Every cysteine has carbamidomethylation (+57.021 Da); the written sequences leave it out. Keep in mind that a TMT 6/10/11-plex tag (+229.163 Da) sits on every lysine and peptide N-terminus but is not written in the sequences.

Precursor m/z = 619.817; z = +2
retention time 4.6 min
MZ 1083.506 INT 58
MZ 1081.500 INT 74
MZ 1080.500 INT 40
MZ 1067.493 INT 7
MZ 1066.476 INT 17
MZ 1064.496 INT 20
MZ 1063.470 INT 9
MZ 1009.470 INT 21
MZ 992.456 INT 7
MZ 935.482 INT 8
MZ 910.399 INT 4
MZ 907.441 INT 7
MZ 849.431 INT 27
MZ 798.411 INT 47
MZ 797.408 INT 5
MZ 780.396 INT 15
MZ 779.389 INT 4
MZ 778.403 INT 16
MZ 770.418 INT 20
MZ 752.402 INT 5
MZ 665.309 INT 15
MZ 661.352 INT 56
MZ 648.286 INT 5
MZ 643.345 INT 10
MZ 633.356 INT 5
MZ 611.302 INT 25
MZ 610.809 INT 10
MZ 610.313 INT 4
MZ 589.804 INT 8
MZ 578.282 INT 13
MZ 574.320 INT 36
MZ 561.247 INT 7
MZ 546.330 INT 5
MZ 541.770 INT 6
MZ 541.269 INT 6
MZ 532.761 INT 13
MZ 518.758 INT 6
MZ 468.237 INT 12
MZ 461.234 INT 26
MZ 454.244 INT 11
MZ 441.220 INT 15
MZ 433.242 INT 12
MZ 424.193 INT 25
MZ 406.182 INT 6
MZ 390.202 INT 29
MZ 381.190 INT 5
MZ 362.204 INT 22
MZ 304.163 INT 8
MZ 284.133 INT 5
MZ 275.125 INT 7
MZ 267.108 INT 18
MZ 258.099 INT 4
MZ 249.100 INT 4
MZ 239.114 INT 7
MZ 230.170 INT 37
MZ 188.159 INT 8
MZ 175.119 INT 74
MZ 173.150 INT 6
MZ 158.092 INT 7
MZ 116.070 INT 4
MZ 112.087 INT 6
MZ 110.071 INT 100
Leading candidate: CALSHHER
Confidence: 0.99
Alternative assignments: none found
PTMs: only the fixed ones; Calculated mass: 1237.6189 Da; Matched intensity: 70%; Backbone bonds with an ion: 7 of 7; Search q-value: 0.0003; Source protein: Serotransferrin (TF, P02787); Neutral mass: 1237.619 Da; Peptide ends: one end was not made by the enzyme; Residues whose order the peaks leave open: none
Peak annotations: y1 175.119, y2 304.163, y3 441.220, y4 578.282, y5 665.309, y6 778.403, y7 849.431, b1 390.202, b2 461.234, b3 574.320, b4 661.352, b5 798.411, b6 935.482, b6²⁺ 468.237, b7 1064.496, b7²⁺ 532.761, y1-NH3 158.092, y3-NH3 424.193, y4-NH3 561.247, y5-NH3 648.286, y6-NH3²⁺ 381.190, b4-H2O 643.345, b5-H2O 780.396, a1 362.204, a2 433.242, a3 546.330, a4 633.356, a5 770.418, parent-H2O²⁺ 610.809, parent-NH3²⁺ 611.302, internal-HE-CO 239.114, internal-HE-H2O 249.100, internal-HE 267.108, internal-HH 275.125, immonium H 110.071, immonium R-NH3 112.087, cleaved tag 230.170

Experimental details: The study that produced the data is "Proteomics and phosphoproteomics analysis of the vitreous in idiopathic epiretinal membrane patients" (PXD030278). organism=Homo sapiens. Conditions of this sample: material: vitreous humor. The proteins had been digested by trypsin. Instrument = Orbitrap Exploris 480; fragmentation = HCD.